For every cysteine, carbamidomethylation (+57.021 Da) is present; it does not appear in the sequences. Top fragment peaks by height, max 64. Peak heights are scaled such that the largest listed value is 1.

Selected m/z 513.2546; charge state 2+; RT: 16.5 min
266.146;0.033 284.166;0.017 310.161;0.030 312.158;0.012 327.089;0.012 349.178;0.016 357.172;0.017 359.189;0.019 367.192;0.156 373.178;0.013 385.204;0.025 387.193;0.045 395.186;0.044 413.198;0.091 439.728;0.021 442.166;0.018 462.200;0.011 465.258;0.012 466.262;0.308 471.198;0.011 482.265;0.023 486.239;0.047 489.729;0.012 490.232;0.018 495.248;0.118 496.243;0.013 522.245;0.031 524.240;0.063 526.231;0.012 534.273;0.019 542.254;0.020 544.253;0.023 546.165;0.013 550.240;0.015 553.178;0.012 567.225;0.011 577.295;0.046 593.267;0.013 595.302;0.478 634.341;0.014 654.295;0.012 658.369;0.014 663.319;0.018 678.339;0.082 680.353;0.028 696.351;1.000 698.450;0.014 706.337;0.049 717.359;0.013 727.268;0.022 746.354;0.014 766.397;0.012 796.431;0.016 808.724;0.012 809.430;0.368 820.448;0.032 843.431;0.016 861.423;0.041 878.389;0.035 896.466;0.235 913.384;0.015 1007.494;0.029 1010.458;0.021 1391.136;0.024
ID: ESLTEVGYK (99%)
PTMs: none
Error: -12.7 ppm
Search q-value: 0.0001
Measured neutral mass: 1024.495 Da
Stretches of unproven order: G7-K9
Explained peaks:
266.146;0.033(unknown) 284.166;0.017(unknown) 310.161;0.030(unknown) 312.158;0.012(b3-H2O) 327.089;0.012(unknown) 349.178;0.016(unknown) 357.172;0.017(unknown) 359.189;0.019(unknown) 367.192;0.156(y3) 373.178;0.013(unknown) 385.204;0.025(unknown) 387.193;0.045(unknown) 395.186;0.044(unknown) 413.198;0.091(b4-H2O) 439.728;0.021(y8-H2O²⁺) 442.166;0.018(unknown) 462.200;0.011(unknown) 465.258;0.012(unknown) 466.262;0.308(y4) 471.198;0.011(unknown) 482.265;0.023(unknown) 486.239;0.047(unknown) 489.729;0.012(unknown) 490.232;0.018(unknown) 495.248;0.118(unknown) 496.243;0.013(unknown) 522.245;0.031(unknown) 524.240;0.063(unknown) 526.231;0.012(unknown) 534.273;0.019(unknown) 542.254;0.020(unknown) 544.253;0.023(unknown) 546.165;0.013(unknown) 550.240;0.015(unknown) 553.178;0.012(unknown) 567.225;0.011(unknown) 577.295;0.046(y5-H2O) 593.267;0.013(unknown) 595.302;0.478(y5) 634.341;0.014(unknown) 654.295;0.012(unknown) 658.369;0.014(unknown) 663.319;0.018(unknown) 678.339;0.082(y6-H2O) 680.353;0.028(unknown) 696.351;1.000(y6) 698.450;0.014(unknown) 706.337;0.049(unknown) 717.359;0.013(unknown) 727.268;0.022(unknown) 746.354;0.014(unknown) 766.397;0.012(unknown) 796.431;0.016(unknown) 808.724;0.012(unknown) 809.430;0.368(y7) 820.448;0.032(unknown) 843.431;0.016(unknown) 861.423;0.041(unknown) 878.389;0.035(unknown) 896.466;0.235(y8) 913.384;0.015(unknown) 1007.494;0.029(unknown) 1010.458;0.021(unknown) 1391.136;0.024(unknown)

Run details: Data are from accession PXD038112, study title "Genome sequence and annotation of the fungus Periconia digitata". Origin (species): Periconia digitata. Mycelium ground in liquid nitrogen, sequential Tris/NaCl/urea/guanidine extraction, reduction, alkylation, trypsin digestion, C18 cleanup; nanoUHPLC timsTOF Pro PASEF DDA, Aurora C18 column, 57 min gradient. Recorded for this sample: strain: Y3 (CNCM I-4278); material: mycelium. Cleaved with trypsin. Which instrument? timsTOF Pro.